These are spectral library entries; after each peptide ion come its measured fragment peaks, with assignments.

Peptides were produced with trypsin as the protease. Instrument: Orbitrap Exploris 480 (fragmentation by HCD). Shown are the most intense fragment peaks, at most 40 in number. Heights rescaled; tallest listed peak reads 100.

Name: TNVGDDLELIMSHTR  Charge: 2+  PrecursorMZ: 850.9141
120.081 -- 75; 129.102 -- 73
136.076 -- 100; 143.118 -- 34
147.113 -- 33; 173.129 -- 23
175.119 -- 58 <y1>; 185.165 -- 67
187.144 -- 26; 199.108 -- 31
199.181 -- 23; 201.124 -- 54
213.160 -- 59; 215.140 -- 19
216.098 -- 90 <b2>; 227.103 -- 19
228.134 -- 29; 228.973 -- 50
229.118 -- 31; 500.258 -- 30 <y4>
631.298 -- 39 <y5>; 650.333 -- 42
728.446 -- 28; 744.379 -- 41 <y6>
840.400 -- 21; 857.464 -- 39 <y7>
891.504 -- 31; 892.506 -- 32
962.531 -- 24; 986.508 -- 48 <y8>
1045.015 -- 24; 1069.535 -- 20
1077.032 -- 22; 1099.578 -- 27
1182.636 -- 19; 1190.545 -- 28
1195.612 -- 24; 1214.639 -- 20
1386.671 -- 62 <y12>; 1485.730 -- 19 <y13>
Probability: 99%

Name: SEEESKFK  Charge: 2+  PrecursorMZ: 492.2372
120.081 -- 46 <F immonium>; 126.055 -- 17
129.102 -- 69 <y1-H2O>; 130.086 -- 18 <y1-NH3>
136.076 -- 10; 147.113 -- 32 <y1>
154.050 -- 19; 171.076 -- 20
175.119 -- 8; 179.118 -- 6
189.087 -- 100 <a2>; 216.134 -- 17 <internal-SK>
217.082 -- 55 <b2>; 217.134 -- 9
225.098 -- 9; 241.082 -- 5 <internal-EE-H2O>
246.181 -- 7; 259.092 -- 6 <internal-EE>
294.181 -- 21 <y2>; 328.115 -- 5 <b3-H2O>
346.123 -- 7 <b3>; 375.194 -- 13 <y6-H2O++>
418.219 -- 58; 422.274 -- 6 <y3>
439.715 -- 19 <y7-H2O++>; 459.768 -- 14
465.222 -- 5; 474.225 -- 8
483.236 -- 6 <prec-H2O++>; 509.308 -- 21 <y4>
603.278 -- 10; 620.344 -- 8 <y5-H2O>
621.287 -- 8; 638.351 -- 26 <y5>
689.322 -- 5; 738.376 -- 23
749.382 -- 18 <y6-H2O>; 767.393 -- 62 <y6>
835.431 -- 14; 896.441 -- 6 <y7>
Probability: 99%

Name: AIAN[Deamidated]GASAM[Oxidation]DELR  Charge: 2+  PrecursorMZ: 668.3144
129.102 -- 9; 136.076 -- 13
147.113 -- 14; 157.134 -- 71 <a2>
169.134 -- 6; 175.119 -- 9 <y1>
185.129 -- 39 <b2>; 197.128 -- 17
199.180 -- 9; 211.144 -- 6
227.175 -- 8; 244.093 -- 10 <internal-AN[Deamidated]G>
246.181 -- 16; 269.125 -- 5
287.135 -- 5 <internal-GASA>; 288.203 -- 7 <y2>
296.197 -- 17; 357.250 -- 21
409.281 -- 5; 417.244 -- 8 <y3>
442.302 -- 100; 501.777 -- 8
532.273 -- 6 <y4>; 557.341 -- 5
576.253 -- 6 <y11++>; 636.812 -- 5
679.309 -- 8 <y5>; 686.351 -- 8
750.343 -- 12 <y6>; 773.379 -- 15 <y7-CH4SO>
837.376 -- 26 <y7>; 844.416 -- 7 <y8-CH4SO>
880.462 -- 5; 901.437 -- 12 <y9-CH4SO>
908.413 -- 10 <y8>; 965.434 -- 12 <y9>
1016.463 -- 21 <y10-CH4SO>; 1080.460 -- 20 <y10>
1087.501 -- 26 <y11-CH4SO>; 1151.498 -- 23 <y11>
Probability: 99%

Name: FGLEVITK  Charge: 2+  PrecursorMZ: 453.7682
120.081 -- 91 <F immonium>; 129.102 -- 4 <y1-H2O>
130.086 -- 4 <y1-NH3>; 136.076 -- 100
143.118 -- 5; 147.113 -- 5 <y1>
171.113 -- 4; 175.119 -- 25
177.103 -- 9 <a2>; 205.098 -- 9 <b2>
213.160 -- 5; 215.140 -- 6
228.981 -- 11; 243.134 -- 9
248.160 -- 13 <y2>; 249.160 -- 63
265.119 -- 4; 271.177 -- 10
277.155 -- 14; 288.203 -- 7
293.113 -- 5; 300.156 -- 9 <internal-GLE>
342.204 -- 7 <internal-LEV>; 345.226 -- 4
361.246 -- 7 <y3>; 370.244 -- 5
387.272 -- 15; 399.225 -- 7 <internal-GLEV>
406.198 -- 7; 460.313 -- 5 <y4>
500.357 -- 33; 571.340 -- 4 <y5-H2O>
589.351 -- 12 <y5>; 611.387 -- 9
629.398 -- 96; 629.531 -- 4
630.282 -- 3; 702.439 -- 9 <y6>
759.461 -- 27 <y7>; 792.461 -- 40
Probability: 99%

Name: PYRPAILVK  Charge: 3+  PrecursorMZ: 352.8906
120.081 -- 6; 129.102 -- 95 <y1-H2O>
130.086 -- 100 <y1-NH3>; 136.076 -- 9 <Y immonium>
147.113 -- 94 <y1>; 185.165 -- 8
209.115 -- 5 <b3++>; 228.980 -- 6
233.128 -- 12 <a2>; 246.181 -- 28 <y2>
279.163 -- 12; 282.183 -- 5 <internal-PAI>
287.180 -- 5; 293.161 -- 19 <b5++>
303.145 -- 13; 320.172 -- 8 <internal-YR>
335.705 -- 24; 349.703 -- 25 <b6++>
359.265 -- 10 <y3>; 392.248 -- 7
398.773 -- 9 <y7++>; 400.199 -- 7 <b3-NH3>
406.243 -- 9 <b7++>; 417.224 -- 12 <b3>
480.305 -- 45 <y8++>; 488.260 -- 10 <internal-YRPA>
551.367 -- 5; 557.317 -- 10 <a5>
573.351 -- 12; 585.314 -- 49 <b5>
601.346 -- 49; 640.438 -- 5 <y6>
670.404 -- 29 <a6>; 686.435 -- 22
698.399 -- 90 <b6>; 714.430 -- 65
783.487 -- 27 <a7>; 785.502 -- 24
811.482 -- 43 <b7>; 813.497 -- 22
Probability: 99%

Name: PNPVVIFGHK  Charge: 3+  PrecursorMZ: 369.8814
120.081 -- 28 <F immonium>; 129.102 -- 31 <y1-H2O>
130.066 -- 8; 130.086 -- 22 <y1-NH3>
136.075 -- 31; 147.113 -- 42 <y1>
157.134 -- 8; 159.092 -- 16
169.134 -- 14; 169.950 -- 28
187.960 -- 14; 189.956 -- 28
190.619 -- 15; 195.089 -- 11
197.129 -- 16; 197.944 -- 100
212.103 -- 44 <b2>; 215.139 -- 68
215.956 -- 15; 228.980 -- 20
243.133 -- 20; 284.172 -- 12 <y2>
291.931 -- 54; 296.196 -- 8 <internal-PVV>
298.120 -- 8; 299.172 -- 11
305.128 -- 10; 309.156 -- 15 <b3>
310.176 -- 73; 316.127 -- 19
322.154 -- 31; 341.193 -- 14 <y3>
342.156 -- 9 <internal-FGH>; 408.225 -- 27 <b4>
488.260 -- 31 <y4>; 496.254 -- 57
507.296 -- 8 <b5>; 601.348 -- 15 <y5>
607.286 -- 35; 625.301 -- 72
Probability: 99%